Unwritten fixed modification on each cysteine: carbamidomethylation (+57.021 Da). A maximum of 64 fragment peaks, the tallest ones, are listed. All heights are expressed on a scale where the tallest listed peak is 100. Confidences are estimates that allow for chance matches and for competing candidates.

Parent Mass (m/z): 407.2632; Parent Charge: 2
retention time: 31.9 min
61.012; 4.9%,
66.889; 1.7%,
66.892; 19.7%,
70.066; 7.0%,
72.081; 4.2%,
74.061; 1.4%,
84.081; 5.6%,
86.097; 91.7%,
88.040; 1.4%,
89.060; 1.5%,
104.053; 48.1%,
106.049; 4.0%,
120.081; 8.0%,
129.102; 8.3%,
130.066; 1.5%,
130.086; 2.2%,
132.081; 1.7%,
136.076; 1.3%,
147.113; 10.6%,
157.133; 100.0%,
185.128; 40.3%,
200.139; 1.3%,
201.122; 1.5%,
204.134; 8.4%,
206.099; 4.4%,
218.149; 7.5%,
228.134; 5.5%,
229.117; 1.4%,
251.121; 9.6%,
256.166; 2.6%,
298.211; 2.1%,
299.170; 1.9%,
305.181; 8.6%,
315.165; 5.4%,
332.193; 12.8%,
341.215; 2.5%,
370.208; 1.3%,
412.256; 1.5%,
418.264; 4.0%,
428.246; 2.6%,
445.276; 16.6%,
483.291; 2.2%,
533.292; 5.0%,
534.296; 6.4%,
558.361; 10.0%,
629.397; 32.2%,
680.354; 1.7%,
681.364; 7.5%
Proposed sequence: ALAILNAK 99%
Mods: none
Calculated mass: 812.5120 Da
Error: -0.2 ppm
Share of listed intensity explained: 69%
Backbone bonds with an ion: 6 of 7
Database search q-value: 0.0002
Protein match: Serine protease, peptidase family S9A (CCNA_03802, A0A0H3CD87)
Annotated peaks: 84.081 -> imm(K-NH3), 86.097 -> imm(L/I), 129.102 -> y1-H2O, 130.086 -> y1-NH3, 147.113 -> y1, 157.133 -> a2, 185.128 -> b2, 200.139 -> y2-H2O, 201.122 -> y2-NH3, 218.149 -> y2, 228.134 -> int(LN), 256.166 -> b3, 298.211 -> int(LAI), 299.170 -> int(LNA), 315.165 -> y3-NH3, 332.193 -> y3, 341.215 -> int(ILN), 412.256 -> int(AILN), 428.246 -> y4-NH3, 445.276 -> y4, 558.361 -> y5, 629.397 -> y6

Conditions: Origin (species): Caulobacter vibrioides. Sample details: strain: NA1000 derivative; material: cells; extract: anti-FLAG co-immunoprecipitation after formaldehyde crosslinking. The peptides result from digestion with trypsin. These are HCD spectra acquired on Q Exactive Plus.